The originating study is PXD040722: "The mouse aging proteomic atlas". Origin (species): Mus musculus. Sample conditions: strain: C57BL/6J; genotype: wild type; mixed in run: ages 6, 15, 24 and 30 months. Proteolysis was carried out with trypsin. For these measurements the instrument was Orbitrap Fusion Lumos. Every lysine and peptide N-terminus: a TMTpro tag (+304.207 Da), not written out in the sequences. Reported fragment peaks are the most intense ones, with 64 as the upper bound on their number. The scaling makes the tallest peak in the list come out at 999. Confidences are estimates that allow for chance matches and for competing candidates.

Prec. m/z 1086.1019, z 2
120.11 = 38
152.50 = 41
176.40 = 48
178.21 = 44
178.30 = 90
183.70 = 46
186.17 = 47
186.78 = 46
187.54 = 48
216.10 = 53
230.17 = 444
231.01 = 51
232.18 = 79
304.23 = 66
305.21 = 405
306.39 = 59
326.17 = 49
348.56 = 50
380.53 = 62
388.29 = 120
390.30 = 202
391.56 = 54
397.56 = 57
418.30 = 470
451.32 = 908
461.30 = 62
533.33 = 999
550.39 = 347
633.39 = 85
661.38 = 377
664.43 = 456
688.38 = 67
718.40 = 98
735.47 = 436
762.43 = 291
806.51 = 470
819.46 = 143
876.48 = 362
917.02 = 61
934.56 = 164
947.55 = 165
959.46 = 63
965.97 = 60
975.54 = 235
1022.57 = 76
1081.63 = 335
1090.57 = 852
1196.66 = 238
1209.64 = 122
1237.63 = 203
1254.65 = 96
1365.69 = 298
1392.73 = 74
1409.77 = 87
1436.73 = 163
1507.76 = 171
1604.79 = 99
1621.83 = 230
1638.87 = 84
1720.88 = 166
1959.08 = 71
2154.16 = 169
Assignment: LDQTGGVDFQAANVK
Posterior probability: 99%
Formula: C83[13C]14H157N21[15N]4O30
Calculated mass: 2170.1879 Da
Precursor mass error: +0.6 ppm
Matched intensity: 80%
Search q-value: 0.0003
Source protein: Titin (Ttn, A2ASS6)
Residues: 13959-13973
Taxon: Mus musculus
Neutral mass: 2170.189 Da
Residues whose order the peaks leave open: none
Ions assigned: 216.10: int. TGG, 305.21: intact tag, 390.30: a1, 418.30: b1, 451.32: y1, 533.33: b2, 550.39: y2, 633.39: a3, 661.38: b3, 664.43: y3, 735.47: y4, 762.43: b4, 806.51: y5, 819.46: b5, 876.48: b6, 934.56: y6, 947.55: a7, 975.54: b7, 1081.63: y7, 1090.57: b8, 1196.66: y8, 1209.64: a9, 1237.63: b9, 1365.69: b10, 1409.77: y11, 1436.73: b11, 1507.76: b12, 1604.79: b13-NH3, 1621.83: b13, 1638.87: y13, 1720.88: b14